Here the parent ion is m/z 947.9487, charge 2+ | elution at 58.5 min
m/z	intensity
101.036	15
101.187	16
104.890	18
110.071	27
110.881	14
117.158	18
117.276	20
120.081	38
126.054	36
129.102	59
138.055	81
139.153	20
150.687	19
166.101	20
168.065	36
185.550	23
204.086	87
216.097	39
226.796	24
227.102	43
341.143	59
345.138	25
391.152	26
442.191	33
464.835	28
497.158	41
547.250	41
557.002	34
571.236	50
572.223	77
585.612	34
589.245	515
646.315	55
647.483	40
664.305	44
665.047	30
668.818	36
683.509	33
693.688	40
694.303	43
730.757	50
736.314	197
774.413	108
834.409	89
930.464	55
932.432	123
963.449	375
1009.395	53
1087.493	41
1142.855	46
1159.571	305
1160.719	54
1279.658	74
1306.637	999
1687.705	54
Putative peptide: APSDHGVGIEPVFPENTE
Probability: 0.90
Also possible: none found
Mods: none
Elemental formula: C83H123N21O30
Calculated mass: 1893.8745 Da
Precursor error: +4.4 ppm
Intensity explained: 67%
Backbone bonds with an ion: 5 of 17
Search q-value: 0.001
Protein match: Tripeptidyl-peptidase 2 (TPP2, A5PK39)
Position in protein: 543-560
Species: Bos taurus
Neutral mass: 1893.883 Da
Fragment annotation:
101.036	15	unknown
101.187	16	unknown
104.890	18	unknown
110.071	27	immonium H
110.881	14	unknown
117.158	18	unknown
117.276	20	unknown
120.081	38	immonium F
126.054	36	unknown
129.102	59	unknown
138.055	81	unknown
139.153	20	unknown
150.687	19	unknown
166.101	20	unknown
168.065	36	unknown
185.550	23	unknown
204.086	87	unknown
216.097	39	int(NT)
226.796	24	unknown
227.102	43	int(EP)
341.143	59	int(PEN)
345.138	25	y3-H2O
391.152	26	unknown
442.191	33	int(PENT)
464.835	28	unknown
497.158	41	unknown
547.250	41	unknown
557.002	34	unknown
571.236	50	y5-H2O
572.223	77	y5-NH3
585.612	34	unknown
589.245	515	y5
646.315	55	unknown
647.483	40	unknown
664.305	44	b7
665.047	30	unknown
668.818	36	unknown
683.509	33	unknown
693.688	40	unknown
694.303	43	unknown
730.757	50	unknown
736.314	197	y6
774.413	108	unknown
834.409	89	b9
930.464	55	unknown
932.432	123	y8
963.449	375	b10
1009.395	53	unknown
1087.493	41	unknown
1142.855	46	unknown
1159.571	305	b12
1160.719	54	unknown
1279.658	74	unknown
1306.637	999	b13
1687.705	54	unknown

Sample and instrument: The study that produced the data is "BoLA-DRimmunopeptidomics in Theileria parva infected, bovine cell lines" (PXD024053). In terms of species, the sample is from Bos taurus. Take into account that no protease digestion was applied to these peptides.